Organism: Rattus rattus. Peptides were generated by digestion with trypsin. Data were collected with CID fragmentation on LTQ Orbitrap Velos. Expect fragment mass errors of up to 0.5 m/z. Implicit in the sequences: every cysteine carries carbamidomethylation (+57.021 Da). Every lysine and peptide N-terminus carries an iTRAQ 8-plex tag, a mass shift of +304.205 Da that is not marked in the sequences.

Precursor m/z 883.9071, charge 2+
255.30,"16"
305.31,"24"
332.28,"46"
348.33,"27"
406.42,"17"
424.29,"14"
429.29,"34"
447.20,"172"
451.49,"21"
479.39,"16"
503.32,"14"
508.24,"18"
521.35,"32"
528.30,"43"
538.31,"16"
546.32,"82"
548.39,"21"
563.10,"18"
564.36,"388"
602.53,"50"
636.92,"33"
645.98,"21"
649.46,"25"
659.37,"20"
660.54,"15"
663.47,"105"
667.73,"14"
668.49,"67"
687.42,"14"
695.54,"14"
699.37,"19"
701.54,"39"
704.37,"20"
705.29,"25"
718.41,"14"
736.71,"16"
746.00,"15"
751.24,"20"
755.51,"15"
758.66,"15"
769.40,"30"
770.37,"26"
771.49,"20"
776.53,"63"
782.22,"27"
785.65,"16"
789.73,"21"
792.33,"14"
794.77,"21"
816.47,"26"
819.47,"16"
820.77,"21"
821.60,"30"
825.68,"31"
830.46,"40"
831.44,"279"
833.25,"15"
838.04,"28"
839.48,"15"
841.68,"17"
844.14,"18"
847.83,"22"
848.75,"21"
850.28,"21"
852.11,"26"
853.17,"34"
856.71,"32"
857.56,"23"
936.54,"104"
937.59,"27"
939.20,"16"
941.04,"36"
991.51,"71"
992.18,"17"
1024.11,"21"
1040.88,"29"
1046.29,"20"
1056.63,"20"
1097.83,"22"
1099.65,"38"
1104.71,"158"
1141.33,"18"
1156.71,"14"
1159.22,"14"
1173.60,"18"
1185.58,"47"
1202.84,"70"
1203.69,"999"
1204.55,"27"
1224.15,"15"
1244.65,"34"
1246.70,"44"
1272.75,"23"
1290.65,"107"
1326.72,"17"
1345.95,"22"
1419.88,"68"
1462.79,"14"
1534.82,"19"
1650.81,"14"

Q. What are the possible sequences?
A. TDFYCLVSEDDV
Probability correct: 0.99
Alternatives: none

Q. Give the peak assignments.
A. {"348.33": "y3", "521.35": "b2", "546.32": "y5-H2O", "564.36": "y5", "663.47": "y6", "668.49": "b3", "776.53": "y7", "831.44": "b4", "936.54": "y8", "937.59": "y8 isotope", "991.51": "b5", "1099.65": "y9", "1104.71": "b6", "1203.69": "b7", "1204.55": "b7 isotope", "1246.70": "y10", "1272.75": "b8-H2O", "1290.65": "b8", "1419.88": "b9", "1534.82": "b10"}

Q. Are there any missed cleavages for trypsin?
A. The peptide contains none.